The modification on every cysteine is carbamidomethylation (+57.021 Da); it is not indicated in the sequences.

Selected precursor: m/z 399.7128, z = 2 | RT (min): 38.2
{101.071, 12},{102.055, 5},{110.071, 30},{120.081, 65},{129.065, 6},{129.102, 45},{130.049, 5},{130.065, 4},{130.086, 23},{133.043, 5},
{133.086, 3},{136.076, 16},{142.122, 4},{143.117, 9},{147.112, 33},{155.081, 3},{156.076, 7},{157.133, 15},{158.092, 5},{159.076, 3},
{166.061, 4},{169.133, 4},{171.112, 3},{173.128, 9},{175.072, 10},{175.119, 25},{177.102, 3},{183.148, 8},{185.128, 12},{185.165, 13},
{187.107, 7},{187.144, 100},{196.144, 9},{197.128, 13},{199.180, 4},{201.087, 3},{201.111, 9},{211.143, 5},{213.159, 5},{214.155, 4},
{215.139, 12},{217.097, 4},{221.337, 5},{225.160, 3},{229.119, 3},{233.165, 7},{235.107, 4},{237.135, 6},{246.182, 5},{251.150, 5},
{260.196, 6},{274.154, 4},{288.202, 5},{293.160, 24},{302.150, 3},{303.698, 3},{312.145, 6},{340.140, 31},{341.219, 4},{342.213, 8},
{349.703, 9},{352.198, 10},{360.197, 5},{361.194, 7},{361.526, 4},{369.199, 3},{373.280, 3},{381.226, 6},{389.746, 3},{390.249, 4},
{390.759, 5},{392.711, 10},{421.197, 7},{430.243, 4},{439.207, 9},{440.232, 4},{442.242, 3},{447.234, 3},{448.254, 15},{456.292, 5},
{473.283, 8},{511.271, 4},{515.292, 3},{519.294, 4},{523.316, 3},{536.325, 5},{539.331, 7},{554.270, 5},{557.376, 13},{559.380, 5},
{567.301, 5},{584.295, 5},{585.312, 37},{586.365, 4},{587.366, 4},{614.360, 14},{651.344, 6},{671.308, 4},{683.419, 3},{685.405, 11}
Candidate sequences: no confident match
Neutral mass: 797.411 Da

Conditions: The sample material stems from Homo sapiens. Recorded for this sample: strain: HEK293T; material: cell lysate; extract: anti-FLAG immunoprecipitate, 3×FLAG peptide eluate; time: 48 h after transfection. The peptides come from proteins digested with trypsin. Instrument = Q Exactive HF; fragmentation = HCD.